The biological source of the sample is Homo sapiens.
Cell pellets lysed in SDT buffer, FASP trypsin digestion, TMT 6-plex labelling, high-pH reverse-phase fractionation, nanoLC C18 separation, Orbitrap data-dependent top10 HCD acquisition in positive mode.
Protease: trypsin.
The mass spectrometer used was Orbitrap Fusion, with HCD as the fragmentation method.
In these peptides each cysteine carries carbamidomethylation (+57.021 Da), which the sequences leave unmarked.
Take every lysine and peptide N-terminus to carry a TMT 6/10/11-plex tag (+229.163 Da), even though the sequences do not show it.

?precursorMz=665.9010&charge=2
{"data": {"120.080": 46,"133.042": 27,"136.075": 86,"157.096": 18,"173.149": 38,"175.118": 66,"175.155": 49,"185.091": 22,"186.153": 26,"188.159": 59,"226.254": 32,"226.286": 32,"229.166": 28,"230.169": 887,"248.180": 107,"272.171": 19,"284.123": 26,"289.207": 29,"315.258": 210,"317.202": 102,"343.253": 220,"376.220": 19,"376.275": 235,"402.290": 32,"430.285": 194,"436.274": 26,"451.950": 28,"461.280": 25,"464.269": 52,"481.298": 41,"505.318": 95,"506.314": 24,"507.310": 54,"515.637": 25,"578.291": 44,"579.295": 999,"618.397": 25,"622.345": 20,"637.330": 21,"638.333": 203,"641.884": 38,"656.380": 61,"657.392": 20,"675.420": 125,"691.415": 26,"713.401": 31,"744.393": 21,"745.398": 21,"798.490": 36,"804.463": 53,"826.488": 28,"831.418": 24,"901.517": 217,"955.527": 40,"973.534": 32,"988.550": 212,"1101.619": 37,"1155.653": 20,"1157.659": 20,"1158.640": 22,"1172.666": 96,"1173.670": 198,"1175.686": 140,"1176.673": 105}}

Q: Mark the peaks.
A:
- 230.169: intact tag
- 284.123: int PEG
- 315.258: a1+
- 343.253: b1+
- 376.275: y1+
- 402.290: a2+
- 430.285: b2+
- 505.318: y2+
- 618.397: y3+
- 656.380: b4+
- 657.392: precursor-NH3++
- 675.420: y4+
- 713.401: b5+
- 798.490: a6+
- 804.463: y5+
- 826.488: b6+
- 901.517: y6+
- 955.527: b7+
- 988.550: y7+

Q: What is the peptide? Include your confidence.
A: ISPEGLEK
Conf.: firm, 99%

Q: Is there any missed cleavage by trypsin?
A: None were missed.

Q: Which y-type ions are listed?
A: y1, y2, y3, y4, y5, y6 and y7.